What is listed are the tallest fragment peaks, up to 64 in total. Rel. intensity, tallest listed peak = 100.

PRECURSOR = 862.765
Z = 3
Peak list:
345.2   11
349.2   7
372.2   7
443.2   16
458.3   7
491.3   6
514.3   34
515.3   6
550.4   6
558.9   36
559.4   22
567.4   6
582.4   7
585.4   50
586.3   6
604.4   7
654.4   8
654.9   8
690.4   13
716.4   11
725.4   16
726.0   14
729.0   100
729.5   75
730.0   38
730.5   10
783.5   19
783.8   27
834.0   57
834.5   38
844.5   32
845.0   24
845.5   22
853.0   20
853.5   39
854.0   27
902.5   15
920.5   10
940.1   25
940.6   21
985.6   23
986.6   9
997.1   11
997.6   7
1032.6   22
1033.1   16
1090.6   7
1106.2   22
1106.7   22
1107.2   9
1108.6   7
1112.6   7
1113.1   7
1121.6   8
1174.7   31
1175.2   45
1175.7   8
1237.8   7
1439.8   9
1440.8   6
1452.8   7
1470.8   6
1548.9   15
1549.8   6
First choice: HTHFANPDGLPAPDQRSTALDVAR
Estimated confidence: probable, 90%
Mods: none; Monoisotopic mass: 2585.2735 Da; Explained intensity: 27%; Backbone bonds with an ion: 9 of 23; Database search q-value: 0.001
Interpreted peaks: y16++ (834.0); y10++ (558.9); y22++ (1174.7); y22+++ (783.8); y18++ (940.1); y21++ (1106.2); y20++ (1032.6); y4-NH3 (443.2); b8-H2O (902.5); b6-H2O (690.4); y19++ (997.1); y3 (345.2); b8 (920.5); b21++ (1121.6); b14-H2O (1452.8); b10 (1090.6); b21-H2O++ (1112.6); b14 (1470.8)

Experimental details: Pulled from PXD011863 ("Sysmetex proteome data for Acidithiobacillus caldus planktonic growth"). Source species: Acidithiobacillus caldus. Experimental condition: material: planktonic cells. The proteins had been digested by trypsin. Instrument = LTQ Orbitrap Elite. Expect fragment mass errors of up to 0.5 m/z.